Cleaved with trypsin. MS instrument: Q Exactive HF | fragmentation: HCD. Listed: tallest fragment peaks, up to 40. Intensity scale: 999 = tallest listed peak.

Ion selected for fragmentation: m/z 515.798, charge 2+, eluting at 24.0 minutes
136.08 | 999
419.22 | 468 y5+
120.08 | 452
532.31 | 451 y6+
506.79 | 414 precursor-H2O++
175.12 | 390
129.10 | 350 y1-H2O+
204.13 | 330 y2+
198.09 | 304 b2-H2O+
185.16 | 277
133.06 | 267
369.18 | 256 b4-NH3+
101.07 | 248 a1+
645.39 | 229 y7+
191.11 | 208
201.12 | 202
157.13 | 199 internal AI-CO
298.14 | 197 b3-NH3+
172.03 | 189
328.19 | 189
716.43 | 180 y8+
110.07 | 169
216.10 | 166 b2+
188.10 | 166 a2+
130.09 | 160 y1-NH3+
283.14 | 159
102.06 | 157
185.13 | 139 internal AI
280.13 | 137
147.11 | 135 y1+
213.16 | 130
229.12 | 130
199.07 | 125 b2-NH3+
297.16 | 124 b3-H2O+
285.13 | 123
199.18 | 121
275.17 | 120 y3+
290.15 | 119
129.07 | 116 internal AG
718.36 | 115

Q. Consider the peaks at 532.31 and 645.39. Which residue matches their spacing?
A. They sit 113.08 apart, and that matches leucine or isoleucine (L/I) (residue mass 113.08).

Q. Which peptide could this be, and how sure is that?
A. QSVAILGSAGK
Probability: 99%
Other candidates: nothing close

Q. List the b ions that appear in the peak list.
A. b2.